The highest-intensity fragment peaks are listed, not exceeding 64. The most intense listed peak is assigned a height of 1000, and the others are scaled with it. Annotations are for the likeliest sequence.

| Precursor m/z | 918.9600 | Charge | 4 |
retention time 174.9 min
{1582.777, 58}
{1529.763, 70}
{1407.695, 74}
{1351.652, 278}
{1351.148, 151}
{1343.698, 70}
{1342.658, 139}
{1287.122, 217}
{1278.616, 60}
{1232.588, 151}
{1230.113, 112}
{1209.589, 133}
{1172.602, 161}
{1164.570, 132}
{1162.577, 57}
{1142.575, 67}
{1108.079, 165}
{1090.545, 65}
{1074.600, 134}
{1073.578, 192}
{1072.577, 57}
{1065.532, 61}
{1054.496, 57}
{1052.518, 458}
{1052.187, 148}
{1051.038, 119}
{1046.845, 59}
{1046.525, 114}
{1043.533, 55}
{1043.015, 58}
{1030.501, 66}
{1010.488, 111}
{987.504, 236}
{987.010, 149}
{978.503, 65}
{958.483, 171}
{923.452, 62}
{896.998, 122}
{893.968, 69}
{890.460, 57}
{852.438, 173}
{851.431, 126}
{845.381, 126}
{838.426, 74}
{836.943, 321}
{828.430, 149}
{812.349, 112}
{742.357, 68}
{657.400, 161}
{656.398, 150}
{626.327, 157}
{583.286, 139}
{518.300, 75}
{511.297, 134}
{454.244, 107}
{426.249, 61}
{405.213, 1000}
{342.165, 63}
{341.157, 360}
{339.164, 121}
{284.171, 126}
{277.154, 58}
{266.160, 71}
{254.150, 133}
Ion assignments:
ion	m/z
y2-H2O	266.160
internal LY	277.154
y2	284.171
b4	405.213
internal IPGW	454.244
y4	511.297
b5	518.300
internal PGWIE	583.286
y5	626.327
y14-NH3(2+)	828.430
y14(2+)	836.943
y7-H2O	851.431
y7-NH3	852.438
y15(2+)	893.968
y16-NH3(2+)	978.503
y16(2+)	987.010
y16(2+) isotope	987.504
y17-NH3(2+)	1043.015
y26(3+)	1052.518
y18(2+)	1108.079
y19(2+)	1172.602
y20(2+)	1230.113
y21-NH3(2+)	1278.616
y21(2+)	1287.122
y22-H2O(2+)	1342.658
y22(2+)	1351.652
y25(2+)	1529.763
Best hit: GALYIPGWIENDEIQ(deam)WNPPRPEINKDDVQHK, probability 0.60 / GALYIPGWIEN(deam)DEIQWNPPRPEINKDDVQHK, probability 0.15 / GALYIPGWIENDEIQWNPPRPEINKDDVQHK isolated at M+1, probability 0.10
Protein: Calcium-activated chloride channel regulator 1 (CLCA1, A8K7I4)
Taxon: Homo sapiens
Precursor neutral mass: 3671.811 Da

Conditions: Sample origin: Homo sapiens. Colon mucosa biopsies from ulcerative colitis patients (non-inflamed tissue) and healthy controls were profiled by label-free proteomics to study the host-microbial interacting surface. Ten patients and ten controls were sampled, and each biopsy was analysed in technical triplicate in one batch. The sample: material: colon mucosa biopsy (sigmoid); clinical group: ulcerative colitis (non-inflamed tissue); method: nanoLC C18, Q Exactive Plus, positive DDA, label-free. Which fragmentation method? HCD.